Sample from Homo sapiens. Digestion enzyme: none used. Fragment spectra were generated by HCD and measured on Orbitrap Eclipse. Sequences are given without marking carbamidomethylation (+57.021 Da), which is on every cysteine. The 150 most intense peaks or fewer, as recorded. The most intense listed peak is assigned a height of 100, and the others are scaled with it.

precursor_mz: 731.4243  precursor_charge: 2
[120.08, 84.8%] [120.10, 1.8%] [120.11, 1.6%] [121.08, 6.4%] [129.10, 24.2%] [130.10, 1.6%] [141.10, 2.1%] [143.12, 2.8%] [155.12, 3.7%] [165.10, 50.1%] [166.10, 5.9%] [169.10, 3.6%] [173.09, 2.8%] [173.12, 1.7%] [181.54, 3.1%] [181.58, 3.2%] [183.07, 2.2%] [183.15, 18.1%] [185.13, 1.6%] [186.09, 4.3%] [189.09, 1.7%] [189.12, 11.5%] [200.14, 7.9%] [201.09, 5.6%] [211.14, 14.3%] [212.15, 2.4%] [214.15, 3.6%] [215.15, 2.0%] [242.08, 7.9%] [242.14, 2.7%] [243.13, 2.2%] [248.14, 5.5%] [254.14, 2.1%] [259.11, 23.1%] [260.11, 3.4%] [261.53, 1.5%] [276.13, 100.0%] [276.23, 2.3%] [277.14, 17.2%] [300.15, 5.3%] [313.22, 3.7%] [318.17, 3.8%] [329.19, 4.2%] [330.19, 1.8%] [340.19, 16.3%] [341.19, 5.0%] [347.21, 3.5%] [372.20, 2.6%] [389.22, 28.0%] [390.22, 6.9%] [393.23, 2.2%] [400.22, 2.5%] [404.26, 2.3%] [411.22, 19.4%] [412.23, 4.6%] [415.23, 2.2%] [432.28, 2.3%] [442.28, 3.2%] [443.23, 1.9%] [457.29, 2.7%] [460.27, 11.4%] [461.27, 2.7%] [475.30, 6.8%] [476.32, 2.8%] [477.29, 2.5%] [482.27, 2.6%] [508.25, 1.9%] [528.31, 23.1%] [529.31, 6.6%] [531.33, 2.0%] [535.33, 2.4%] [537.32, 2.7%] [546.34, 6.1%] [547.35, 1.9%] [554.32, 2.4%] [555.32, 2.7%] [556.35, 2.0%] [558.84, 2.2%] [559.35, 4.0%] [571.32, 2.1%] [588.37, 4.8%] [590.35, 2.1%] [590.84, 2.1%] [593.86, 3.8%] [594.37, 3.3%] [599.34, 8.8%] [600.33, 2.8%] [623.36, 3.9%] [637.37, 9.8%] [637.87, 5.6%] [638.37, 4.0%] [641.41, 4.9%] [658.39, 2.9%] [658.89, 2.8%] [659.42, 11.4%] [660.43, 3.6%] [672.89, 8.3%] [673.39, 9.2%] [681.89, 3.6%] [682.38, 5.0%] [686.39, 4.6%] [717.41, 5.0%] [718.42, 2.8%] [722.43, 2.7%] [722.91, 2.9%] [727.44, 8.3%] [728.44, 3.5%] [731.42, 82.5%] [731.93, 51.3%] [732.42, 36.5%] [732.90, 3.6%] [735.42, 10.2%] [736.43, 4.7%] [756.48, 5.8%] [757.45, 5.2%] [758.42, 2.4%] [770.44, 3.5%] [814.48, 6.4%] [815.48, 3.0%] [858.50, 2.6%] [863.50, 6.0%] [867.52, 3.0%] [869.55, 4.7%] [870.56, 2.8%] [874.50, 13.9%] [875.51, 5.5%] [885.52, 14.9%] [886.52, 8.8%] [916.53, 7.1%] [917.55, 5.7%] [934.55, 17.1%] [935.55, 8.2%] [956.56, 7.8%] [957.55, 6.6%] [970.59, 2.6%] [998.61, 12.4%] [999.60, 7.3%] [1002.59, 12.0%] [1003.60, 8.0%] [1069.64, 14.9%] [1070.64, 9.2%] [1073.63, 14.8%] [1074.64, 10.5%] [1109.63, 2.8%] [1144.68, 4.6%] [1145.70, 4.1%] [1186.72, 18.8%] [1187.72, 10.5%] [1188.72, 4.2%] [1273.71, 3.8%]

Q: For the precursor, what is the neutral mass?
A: Neutral mass = 2 × (m/z − 1.00728) = 1460.834 Da.

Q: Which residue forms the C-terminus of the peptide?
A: Valine, i.e. V.

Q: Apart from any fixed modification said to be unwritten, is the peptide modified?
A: Negative.

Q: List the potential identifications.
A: {"FQLAKFKAPLEAV": "99%"}

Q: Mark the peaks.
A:
276.13 b2
120.08 imm(F)
389.22 b3
259.11 b2-NH3
528.31 y5
411.22 internal APLE
1186.72 y11
183.15 internal PL-CO
277.14 b2 13C
934.55 b8
340.19 internal PLE
1073.63 y10
211.14 internal PL
874.50 y8
1002.59 y9
189.12 y2
1187.72 y11 13C
1074.64 y10 13C
735.42 b6
637.37 b11²⁺
673.39 b12²⁺ 13C
599.34 y6
672.89 b12²⁺
727.44 y7
935.55 b8 13C
1003.60 y9 13C
200.14 internal AK
916.53 b8-H2O
390.22 b3 13C
475.30 internal AKFK
529.31 y5 13C
121.08 imm(F) 13C
863.50 b7
201.09 internal EA
637.87 b11²⁺ 13C
875.51 y8 13C
248.14 a2
300.15 y3-H2O
717.41 b6-H2O
341.19 internal PLE 13C
736.43 b6 13C
1144.68 b10
412.23 internal APLE 13C
1188.72 y11 13C2
638.37 b11²⁺ 13C2
1273.71 b11
593.86 y11²⁺
318.17 y3
169.10 internal AP
728.44 y7 13C
260.11 b2-NH3 13C
594.37 y11²⁺ 13C
722.91 parent-NH3²⁺
173.09 internal EA-CO
718.42 b6-H2O 13C
722.43 parent-H2O²⁺
537.32 y10²⁺
372.20 b3-NH3
212.15 internal PL 13C
404.26 internal KFK
243.13 internal LE
183.07 internal EA-H2O
571.32 b5-NH3
141.10 internal AP-CO
443.23 b4-NH3
185.13 internal LA

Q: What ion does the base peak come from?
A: That's b2 at m/z 276.13, in other words the first 2 residues (FQ), charge 1+.

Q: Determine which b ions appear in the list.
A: b2, b3, b6, b7, b8, b10, b11 and b12.

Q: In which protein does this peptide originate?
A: Secretoglobin family 1D member 1 (SCGB1D1, O95968), residues 44 to 56.

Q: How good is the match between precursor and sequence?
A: Referenced to the computed m/z of 731.4268, the error is -3.5 ppm.